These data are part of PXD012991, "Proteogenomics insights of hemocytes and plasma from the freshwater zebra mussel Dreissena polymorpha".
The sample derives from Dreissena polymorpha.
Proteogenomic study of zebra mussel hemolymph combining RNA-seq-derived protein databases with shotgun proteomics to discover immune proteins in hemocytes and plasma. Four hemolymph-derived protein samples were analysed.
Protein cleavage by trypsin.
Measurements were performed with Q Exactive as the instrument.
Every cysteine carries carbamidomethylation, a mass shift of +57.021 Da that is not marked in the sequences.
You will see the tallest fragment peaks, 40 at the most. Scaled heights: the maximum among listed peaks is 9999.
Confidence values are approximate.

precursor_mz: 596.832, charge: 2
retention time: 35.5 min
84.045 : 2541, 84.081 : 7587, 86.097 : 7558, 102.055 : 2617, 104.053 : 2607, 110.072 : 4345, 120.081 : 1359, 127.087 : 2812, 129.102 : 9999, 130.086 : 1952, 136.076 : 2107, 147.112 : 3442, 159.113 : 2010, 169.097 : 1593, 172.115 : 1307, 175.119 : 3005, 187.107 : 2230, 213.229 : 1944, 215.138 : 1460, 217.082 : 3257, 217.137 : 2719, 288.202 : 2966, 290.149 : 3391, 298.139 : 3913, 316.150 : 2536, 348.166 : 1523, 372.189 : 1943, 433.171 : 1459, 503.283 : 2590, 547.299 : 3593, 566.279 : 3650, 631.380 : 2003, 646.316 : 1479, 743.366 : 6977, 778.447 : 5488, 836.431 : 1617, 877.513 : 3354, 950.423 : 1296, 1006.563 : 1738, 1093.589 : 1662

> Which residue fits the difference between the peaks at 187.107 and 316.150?
Spacing 129.043 -> glutamate (E), residue mass 129.043.

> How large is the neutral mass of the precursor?
Neutral mass = 2 × (m/z − 1.00728) = 1191.649 Da.

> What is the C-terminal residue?
Lysine, K.

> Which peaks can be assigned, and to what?
y1 (147.112), y4 (503.283), y5 (631.380), y6 (778.447), y7 (877.513), y8 (1006.563), y9 (1093.589), y9²⁺ (547.299), b2 (187.107), b3 (316.150), y1-H2O (129.102), y1-NH3 (130.086), b2-H2O (169.097), b3-H2O (298.139), a2 (159.113), internal KDQ (372.189), imm. E-H2O (84.045), imm. K-NH3 (84.081), imm. L/I (86.097), imm. E (102.055), imm. F (120.081)

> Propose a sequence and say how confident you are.
1) VSEVFKDQLK, probability 99%

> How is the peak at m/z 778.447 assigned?
The annotation at m/z 778.447 is y6, which stands for the last 6 residues (FKDQLK), charge 1+.

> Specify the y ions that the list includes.
y1, y4, y5, y6, y7, y8 and y9.

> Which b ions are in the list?
b2 and b3.